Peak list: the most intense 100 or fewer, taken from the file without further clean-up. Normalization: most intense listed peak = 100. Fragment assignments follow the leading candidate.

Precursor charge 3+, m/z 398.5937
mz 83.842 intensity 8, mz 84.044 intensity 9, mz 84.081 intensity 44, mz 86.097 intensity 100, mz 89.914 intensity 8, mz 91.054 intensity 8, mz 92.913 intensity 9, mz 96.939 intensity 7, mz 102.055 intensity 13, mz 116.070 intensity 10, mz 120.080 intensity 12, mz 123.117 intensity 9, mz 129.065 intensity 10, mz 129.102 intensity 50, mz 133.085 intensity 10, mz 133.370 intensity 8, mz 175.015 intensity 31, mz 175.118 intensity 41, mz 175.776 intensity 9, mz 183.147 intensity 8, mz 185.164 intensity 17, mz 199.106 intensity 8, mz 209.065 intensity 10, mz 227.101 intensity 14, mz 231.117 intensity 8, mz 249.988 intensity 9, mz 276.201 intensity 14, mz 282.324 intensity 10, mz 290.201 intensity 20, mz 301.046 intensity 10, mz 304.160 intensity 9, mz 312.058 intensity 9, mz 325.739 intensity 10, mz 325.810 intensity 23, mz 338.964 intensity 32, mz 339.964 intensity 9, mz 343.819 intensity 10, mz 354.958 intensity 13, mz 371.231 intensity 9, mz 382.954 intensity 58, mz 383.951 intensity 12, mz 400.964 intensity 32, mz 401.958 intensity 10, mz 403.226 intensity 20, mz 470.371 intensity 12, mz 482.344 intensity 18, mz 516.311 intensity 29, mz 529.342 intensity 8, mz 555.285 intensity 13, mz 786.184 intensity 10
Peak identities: imm E-H2O (84.044) | imm L/I (86.097) | imm E (102.055) | y1 (175.118) | a2 (185.164) | b5++ (290.201) | y2 (304.160) | y3 (403.226) | b4 (482.344) | y4 (516.311)
Possible sequences: {"LVRLPVLVER": "99%"}
Elemental formula: C55H100N16O13 | Calculated mass: 1192.7656 Da | Error: -5.3 ppm | Intensity explained: 32% | Bonds covered: 6 of 9 | Protein: Glutamine--fructose-6-phosphate aminotransferase [isomerizing] (glmS, A0A0K2GGT3) | Residues: 438-447 | Residues the ladder does not order: L1-L4

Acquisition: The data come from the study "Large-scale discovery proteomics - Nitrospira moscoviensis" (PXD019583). Species: Nitrospira moscoviensis. Sample details: run type: fraction series; strain: M-1; genome: NZ_CP011801.1; material: cells; medium: NOB mineral salts medium with nitrite; setting: membrane bioreactor, steady state; extract: soluble protein fraction, high pH reversed-phase fractionated; fraction: high pH fraction 7. The digestion used trypsin. Spectra were acquired on Q Exactive.